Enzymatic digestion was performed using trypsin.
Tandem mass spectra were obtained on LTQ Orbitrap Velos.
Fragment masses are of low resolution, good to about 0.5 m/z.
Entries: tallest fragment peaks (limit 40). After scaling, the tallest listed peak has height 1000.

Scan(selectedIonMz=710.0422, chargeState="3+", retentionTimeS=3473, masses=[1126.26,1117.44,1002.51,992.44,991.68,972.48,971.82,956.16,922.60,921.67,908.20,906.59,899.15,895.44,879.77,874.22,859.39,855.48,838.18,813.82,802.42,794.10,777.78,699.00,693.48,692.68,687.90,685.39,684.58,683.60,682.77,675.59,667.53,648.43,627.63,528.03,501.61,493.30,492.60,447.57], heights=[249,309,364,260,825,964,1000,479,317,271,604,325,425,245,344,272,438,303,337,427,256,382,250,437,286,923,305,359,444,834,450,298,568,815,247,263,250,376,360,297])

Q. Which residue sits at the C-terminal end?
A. Lysine, written K.

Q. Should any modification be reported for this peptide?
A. Yes (carbamidomethylation on C6 and carbamidomethylation on C14).

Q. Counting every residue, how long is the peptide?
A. Length: 18 residues.

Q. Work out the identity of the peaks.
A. [(874.22, "y7"), (1002.51, "y8"), (1117.44, "y9"), (794.10, "y13^2+"), (908.20, "y15^2+"), (971.82, "y16^2+"), (627.63, "b11^2+"), (838.18, "b14^2+"), (906.59, "b15^2+"), (956.16, "b16^2+"), (991.68, "b17^2+")]

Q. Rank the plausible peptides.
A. GKKEVC(+57.02)PVLDQFLC(+57.02)HVAK
How sure: secure, 99%
Alternatives: n/a

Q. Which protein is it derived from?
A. Serine/threonine-protein phosphatase 4 regulatory subunit 2 (PPP4R2, Q9NY27), residues 17 to 34.